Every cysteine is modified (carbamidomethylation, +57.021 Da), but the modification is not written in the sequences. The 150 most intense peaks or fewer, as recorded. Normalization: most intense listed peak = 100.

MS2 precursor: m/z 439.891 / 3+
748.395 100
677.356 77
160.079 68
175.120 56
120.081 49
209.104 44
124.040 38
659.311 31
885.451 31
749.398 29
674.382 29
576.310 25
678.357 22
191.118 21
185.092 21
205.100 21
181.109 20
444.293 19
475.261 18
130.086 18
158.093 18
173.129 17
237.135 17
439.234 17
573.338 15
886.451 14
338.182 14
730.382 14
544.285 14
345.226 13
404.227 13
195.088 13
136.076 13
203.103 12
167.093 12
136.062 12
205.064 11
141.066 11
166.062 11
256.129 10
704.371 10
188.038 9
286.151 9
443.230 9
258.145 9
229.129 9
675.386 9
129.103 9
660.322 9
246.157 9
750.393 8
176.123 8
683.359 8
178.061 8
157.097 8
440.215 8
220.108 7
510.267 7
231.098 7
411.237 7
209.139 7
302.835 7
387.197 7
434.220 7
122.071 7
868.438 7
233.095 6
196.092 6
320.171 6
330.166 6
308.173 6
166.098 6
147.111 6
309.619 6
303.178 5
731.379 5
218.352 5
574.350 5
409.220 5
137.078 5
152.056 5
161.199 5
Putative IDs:
#1 MTTVHATTATQR	confident
Elemental formula: C53H92N18O19S | Monoisotopic mass: 1316.6507 Da | Intensity explained: 41% | Bond coverage: 9 of 11 | Specificity: one end was not made by the enzyme | Order not fixed by the main ion series: M1-T2, T3-V4
Fragment assignments: y1 at 175.120, y2 at 303.178, y3 at 404.227, y4 at 475.261, y5 at 576.310, y6 at 677.356, y7 at 748.395, y8 at 885.451, y8++ at 443.230, b2 at 233.095, y1-NH3 at 158.093, y2-NH3 at 286.151, y3-NH3 at 387.197, y4-H2O++ at 229.129, y7-H2O at 730.382, a2 at 205.100, precursor-NH3+++ at 434.220, int VHA at 308.173, int TVH-H2O at 320.171, int TVH at 338.182, int TVHA at 409.220, y1 M+1 at 176.123, y6 M+1 at 678.357, y7-H2O M+1 at 731.379, y7 M+1 at 749.398, y8 M+1 at 886.451

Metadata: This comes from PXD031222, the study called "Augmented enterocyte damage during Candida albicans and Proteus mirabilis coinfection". Species listed for the study: Candida albicans and Proteus mirabilis HI4320. The sample: strain: HI4320; medium: KBM cell culture medium; treatment: none (unconditioned medium); time: 5 h. Protease for the digest: trypsin. Measured on Q Exactive HF.